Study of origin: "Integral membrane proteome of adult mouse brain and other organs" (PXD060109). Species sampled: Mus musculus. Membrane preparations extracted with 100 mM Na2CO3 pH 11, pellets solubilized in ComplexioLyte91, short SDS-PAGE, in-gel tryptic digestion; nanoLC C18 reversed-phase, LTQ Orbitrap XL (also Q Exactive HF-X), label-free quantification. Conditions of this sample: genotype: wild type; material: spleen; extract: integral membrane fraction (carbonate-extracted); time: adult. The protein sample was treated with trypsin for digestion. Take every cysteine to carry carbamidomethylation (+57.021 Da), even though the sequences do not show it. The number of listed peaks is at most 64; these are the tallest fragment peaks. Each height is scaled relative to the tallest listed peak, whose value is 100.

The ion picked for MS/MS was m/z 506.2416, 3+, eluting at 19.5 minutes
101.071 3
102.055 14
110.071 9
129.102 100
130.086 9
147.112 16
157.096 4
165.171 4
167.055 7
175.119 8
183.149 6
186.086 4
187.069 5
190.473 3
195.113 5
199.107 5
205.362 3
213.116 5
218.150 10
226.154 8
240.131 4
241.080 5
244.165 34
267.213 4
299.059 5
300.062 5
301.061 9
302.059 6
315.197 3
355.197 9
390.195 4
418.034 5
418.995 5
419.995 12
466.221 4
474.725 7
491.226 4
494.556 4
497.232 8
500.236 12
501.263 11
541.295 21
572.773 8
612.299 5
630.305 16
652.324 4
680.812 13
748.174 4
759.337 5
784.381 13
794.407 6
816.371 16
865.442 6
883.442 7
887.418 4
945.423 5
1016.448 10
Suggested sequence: (fo)-KSEKAEGEEEQPK
Reliability: more likely than not, 65%
Could also be: K(fo)SEKAEGEEEQPK, less likely, 20%
From protein: Protein XRP2 (Rp2, Q9EPK2)
Location: 10-22
Organism: Mus musculus
Peak labels under the best match: 101.071 (imm. Q); 102.055 (imm. E); 129.102 (a1); 130.086 (y1-NH3); 147.112 (y1); 157.096 (b1); 187.069 (internal-EG); 226.154 (y2-H2O); 244.165 (y2); 355.197 (y3-NH3); 500.236 (p-H2O³⁺); 501.263 (b4); 572.773 (y10²⁺); 612.299 (y5-H2O); 630.305 (y5); 680.812 (y12²⁺); 816.371 (y7); 1016.448 (b9)